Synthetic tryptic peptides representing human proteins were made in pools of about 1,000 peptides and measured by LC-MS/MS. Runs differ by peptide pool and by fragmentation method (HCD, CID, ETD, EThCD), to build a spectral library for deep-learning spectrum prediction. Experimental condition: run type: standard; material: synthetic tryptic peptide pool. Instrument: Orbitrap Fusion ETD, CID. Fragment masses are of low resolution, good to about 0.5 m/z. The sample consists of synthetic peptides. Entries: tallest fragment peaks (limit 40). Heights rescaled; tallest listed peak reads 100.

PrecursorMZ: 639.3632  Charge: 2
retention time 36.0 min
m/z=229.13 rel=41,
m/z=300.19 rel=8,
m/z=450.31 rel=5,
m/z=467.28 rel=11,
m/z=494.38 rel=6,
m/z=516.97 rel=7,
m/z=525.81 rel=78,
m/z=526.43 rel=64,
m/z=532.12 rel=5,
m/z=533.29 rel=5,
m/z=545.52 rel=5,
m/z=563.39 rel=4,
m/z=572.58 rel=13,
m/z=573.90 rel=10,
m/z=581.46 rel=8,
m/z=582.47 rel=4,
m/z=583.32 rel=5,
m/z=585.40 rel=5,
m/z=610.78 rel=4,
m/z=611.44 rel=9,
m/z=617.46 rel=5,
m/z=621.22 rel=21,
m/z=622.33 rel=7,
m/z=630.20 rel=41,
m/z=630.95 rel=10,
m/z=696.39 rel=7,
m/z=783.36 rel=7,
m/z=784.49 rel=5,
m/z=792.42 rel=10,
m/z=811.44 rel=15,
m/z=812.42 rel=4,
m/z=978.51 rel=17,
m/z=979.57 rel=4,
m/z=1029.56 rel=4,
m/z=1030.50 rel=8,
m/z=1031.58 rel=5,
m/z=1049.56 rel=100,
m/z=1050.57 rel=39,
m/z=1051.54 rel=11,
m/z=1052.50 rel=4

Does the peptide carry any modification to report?
No, nothing to report.

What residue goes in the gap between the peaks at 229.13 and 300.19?
Difference 71.06, in line with alanine (A) (residue mass 71.04).

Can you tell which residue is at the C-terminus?
L/I, that is, leucine or isoleucine.

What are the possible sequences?
KPLQPEVGEAPL [99%]

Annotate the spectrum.
1049.56 (b10); 229.13 (y2); 630.20 (parent-H2O++); 1050.57 (b10 isotope); 978.51 (b9); 811.44 (y8); 467.28 (b4); 573.90 (b11++); 792.42 (b7); 300.19 (y3); 696.39 (y7-H2O); 585.40 (y6); 450.31 (b4-NH3); 812.42 (y8 isotope); 979.57 (b9 isotope)

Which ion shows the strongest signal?
That peak, m/z 1049.56, is b10: the first 10 residues (KPLQPEVGEA), charge 1+.

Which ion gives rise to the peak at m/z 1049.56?
m/z 1049.56: b10, the first 10 residues (KPLQPEVGEA), charge 1+.

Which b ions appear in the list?
b4, b7, b9, b10 and b11.

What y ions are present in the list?
y2, y3, y6 and y8.